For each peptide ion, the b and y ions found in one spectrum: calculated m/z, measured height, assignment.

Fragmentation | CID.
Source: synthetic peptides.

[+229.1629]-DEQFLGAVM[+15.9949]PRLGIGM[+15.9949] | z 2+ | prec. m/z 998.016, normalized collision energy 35
345.197 60 b1
474.240 40 b2
602.298 40 b3
749.367 60 b4
759.418 40 y7
862.451 100 b5
886.982 40 b14²⁺
906.454 40 y8
915.493 60 b15²⁺
919.472 80 b6
1005.522 20 y9
1089.578 100 b8
1133.581 40 y11
1236.613 60 b9
1246.665 20 y12

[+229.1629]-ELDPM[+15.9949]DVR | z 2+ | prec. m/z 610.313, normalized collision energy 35
274.187 41 y2
359.213 2 b1
472.297 1 b2
587.324 100 b3
633.302 67 y5
861.413 1 y7
946.439 38 b6
1045.507 1 b7

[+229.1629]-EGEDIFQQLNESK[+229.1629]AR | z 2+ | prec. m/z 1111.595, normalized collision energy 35
359.213 8 b1
416.234 4 b2
545.277 18 b3
603.414 4 y3
651.870 1 y9²⁺
660.304 100 b4
690.446 38 y4
725.404 5 y10²⁺
773.388 26 b5
781.946 28 y11²⁺
819.489 9 y5
839.460 16 y12²⁺
903.981 2 y13²⁺
920.456 17 b6
932.492 50 y14²⁺
933.531 33 y6
989.020 6 b13²⁺
1024.539 24 b14²⁺
1046.616 21 y7
1048.515 25 b7
1174.674 18 y8
1176.573 22 b8
1289.657 13 b9
1302.733 19 y9
1403.700 7 b10
1449.801 30 y10
1532.743 24 b11
1562.885 69 y11
1619.775 3 b12
1677.912 17 y12
1806.955 2 y13
1863.976 12 y14
1977.033 4 b13

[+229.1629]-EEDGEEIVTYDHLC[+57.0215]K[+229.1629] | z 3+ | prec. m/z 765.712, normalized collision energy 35
359.213 7 b1
376.276 33 y1
393.728 30 y4²⁺
451.242 6 y5²⁺
488.255 12 b2
532.773 9 y6²⁺
536.306 100 y2
583.297 22 y7²⁺
603.282 42 b3
632.831 11 y8²⁺
649.390 64 y3
660.304 8 b4
689.374 13 y9²⁺
753.895 10 y10²⁺
786.449 31 y4
789.346 17 b5
823.873 57 b12²⁺
846.927 42 y12²⁺
880.415 31 b13²⁺
901.476 36 y5
904.440 6 y13²⁺
918.389 64 b6
960.430 22 b14²⁺
968.962 6 y14²⁺
1031.473 35 b7
1064.540 17 y6
1130.542 29 b8
1165.587 24 y7
1231.589 10 b9
1264.656 7 y8
1377.740 4 y9
1394.652 3 b10
1509.679 26 b11

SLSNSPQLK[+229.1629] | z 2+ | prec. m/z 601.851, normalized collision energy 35
201.123 3 b2
288.155 5 b3
357.739 23 y4²⁺
376.276 50 y1
401.255 22 y5²⁺
402.198 9 b4
458.277 8 y6²⁺
489.360 53 y2
501.793 49 y7²⁺
558.335 12 y8²⁺
586.283 16 b6
617.418 6 y3
714.342 100 b7
801.503 17 y5
827.426 12 b8
915.546 8 y6
1002.578 3 y7

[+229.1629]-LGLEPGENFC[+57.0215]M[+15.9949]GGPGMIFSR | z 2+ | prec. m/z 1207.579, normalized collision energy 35
343.254 4 b1
400.276 13 b2
409.219 3 y3
513.360 24 b3
522.303 4 y4
614.767 17 y11²⁺
642.402 100 b4
653.344 3 y5
710.365 1 y6
739.455 3 b5
796.477 3 b6
807.418 9 y7
864.440 7 y8
886.881 6 y16²⁺
921.461 12 y9
925.519 16 b7
1036.455 2 y19²⁺
1039.562 9 b8
1068.496 3 y10
1186.631 9 b9
1228.527 3 y11
1346.661 6 b10
1375.596 3 y12
1489.638 8 y13
1493.697 2 b11
1550.718 2 b12
1607.740 4 b13
1618.681 1 y14
1675.703 2 y15
1772.755 34 y16
1892.854 1 b16
1901.798 3 y17

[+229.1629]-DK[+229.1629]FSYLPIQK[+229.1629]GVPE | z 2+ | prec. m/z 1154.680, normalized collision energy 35
702.455 2 b2
758.461 3 y5
849.523 3 b3
886.520 2 y6
936.555 2 b4
954.582 13 b10²⁺
982.585 10 y13²⁺
983.092 65 b11²⁺
1032.627 100 b12²⁺
1081.153 4 b13²⁺
1096.656 12 y8
1099.619 7 b5
1209.740 2 y9
1212.703 17 b6
1309.756 1 b7
1372.804 1 y10
1422.840 4 b8
1459.836 2 y11
1550.898 3 b9

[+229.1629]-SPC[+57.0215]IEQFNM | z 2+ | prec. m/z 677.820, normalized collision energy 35
264.101 33 y2
317.202 33 b1
411.170 24 y3
414.255 7 b2
539.228 29 y4
574.286 28 b3
668.271 38 y5
687.370 90 b4
781.355 9 y6
816.412 86 b5
944.471 100 b6
1038.438 17 y8
1091.539 65 b7
1205.582 3 b8

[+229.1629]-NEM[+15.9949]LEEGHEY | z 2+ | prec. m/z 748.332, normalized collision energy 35
344.213 1 b1
448.183 6 y3
473.256 3 b2
505.204 7 y4
593.274 58 b8²⁺
620.291 3 b3
634.247 13 y5
657.795 100 b9²⁺
733.375 6 b4
862.418 18 b5
991.460 22 b6
1023.409 1 y8
1048.482 24 b7
1185.541 6 b8

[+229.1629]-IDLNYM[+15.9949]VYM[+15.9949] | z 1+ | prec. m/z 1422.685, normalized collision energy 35
458.281 14 b2
571.365 9 b3
685.408 23 b4
738.284 1 y5
848.472 40 b5
965.411 2 y7
995.507 38 b6
1080.438 2 y8
1094.575 72 b7
1257.639 100 b8

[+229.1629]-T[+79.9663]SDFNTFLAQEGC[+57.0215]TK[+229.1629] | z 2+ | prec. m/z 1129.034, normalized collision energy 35
376.276 34 y1
411.184 13 b1
477.323 15 y2
498.216 8 b2
568.303 4 y8²⁺
613.243 38 b3
637.354 9 y3
641.837 4 y9²⁺
692.361 2 y10²⁺
694.376 64 y4
760.312 15 b4
822.916 9 y12²⁺
823.418 45 y5
874.355 21 b5
880.430 6 y13²⁺
923.946 23 y14²⁺
951.477 47 y6
975.402 4 b6
1022.514 100 y7
1135.598 34 y8
1235.555 32 b8
1282.666 30 y9
1306.592 23 b9
1383.714 30 y10
1434.650 15 b10
1497.757 21 y11
1563.693 21 b11
1620.714 4 b12
1644.825 60 y12
1759.852 4 y13
1780.745 4 b13
1846.884 32 y14
1881.793 2 b14

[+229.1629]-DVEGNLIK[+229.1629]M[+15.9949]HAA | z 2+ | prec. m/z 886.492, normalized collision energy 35
345.197 12 b1
573.308 25 b3
664.403 12 b8²⁺
714.398 12 y11²⁺
802.444 12 y5
806.450 75 b10²⁺
841.969 100 b11²⁺
857.457 25 b6
970.541 25 b7
1199.677 25 y9
1327.799 12 b8
1328.719 12 y10

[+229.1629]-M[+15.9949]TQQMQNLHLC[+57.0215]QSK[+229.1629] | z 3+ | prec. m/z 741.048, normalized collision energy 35
376.276 20 y1
463.308 30 y2
501.274 40 y6²⁺
557.816 10 y7²⁺
591.366 30 y3
614.837 10 y8²⁺
678.866 50 y9²⁺
751.397 100 y4
815.889 20 b11²⁺
864.481 100 y5
865.411 50 b5
879.918 20 b12²⁺
922.969 20 y13²⁺
993.469 10 b6
1001.540 50 y6
1107.512 10 b7
1220.596 30 b8

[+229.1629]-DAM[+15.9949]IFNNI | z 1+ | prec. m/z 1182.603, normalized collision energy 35
345.197 11 b1
416.234 17 b2
507.256 1 y4
563.270 32 b3
620.340 1 y5
676.354 46 b4
767.376 2 y6
823.422 59 b5
838.413 7 y7
937.465 64 b6
1051.508 100 b7